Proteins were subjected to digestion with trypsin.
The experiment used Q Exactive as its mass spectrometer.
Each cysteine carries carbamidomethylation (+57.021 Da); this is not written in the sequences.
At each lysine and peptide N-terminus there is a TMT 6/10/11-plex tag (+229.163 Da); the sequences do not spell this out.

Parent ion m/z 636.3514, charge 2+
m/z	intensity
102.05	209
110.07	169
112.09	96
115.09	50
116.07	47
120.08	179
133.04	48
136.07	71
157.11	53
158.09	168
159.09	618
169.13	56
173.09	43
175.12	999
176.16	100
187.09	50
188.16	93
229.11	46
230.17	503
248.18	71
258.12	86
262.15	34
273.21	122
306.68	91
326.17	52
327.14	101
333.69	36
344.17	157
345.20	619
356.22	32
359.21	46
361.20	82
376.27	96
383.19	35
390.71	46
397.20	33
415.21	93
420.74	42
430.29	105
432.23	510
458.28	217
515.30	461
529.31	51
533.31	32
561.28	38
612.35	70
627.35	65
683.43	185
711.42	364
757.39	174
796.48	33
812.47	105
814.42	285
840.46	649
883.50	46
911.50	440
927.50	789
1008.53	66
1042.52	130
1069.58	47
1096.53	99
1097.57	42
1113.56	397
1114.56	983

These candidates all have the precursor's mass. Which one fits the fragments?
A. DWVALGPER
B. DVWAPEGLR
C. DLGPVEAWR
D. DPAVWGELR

DLGPVEAWR (C).

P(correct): 99%
Peak annotations: 175.12 (y1), 361.20 (y2), 432.23 (y3), 561.28 (y4), 757.39 (y6), 814.42 (y7), 927.50 (y8), 345.20 (b1), 458.28 (b2), 515.30 (b3), 612.35 (b4), 711.42 (b5), 840.46 (b6), 911.50 (b7), 157.11 (y1-H2O), 158.09 (y1-NH3), 344.17 (y2-NH3), 415.21 (y3-NH3), 430.29 (a2), 683.43 (a5), 812.47 (a6), 883.50 (a7), 627.35 (p-H2O^2), 258.12 (AW internal), 326.17 (PVE internal), 383.19 (GPVE internal), 397.20 (PVEA internal), 102.05 (E immonium), 112.09 (R-NH3 immonium), 159.09 (W immonium), 230.17 (cleaved tag)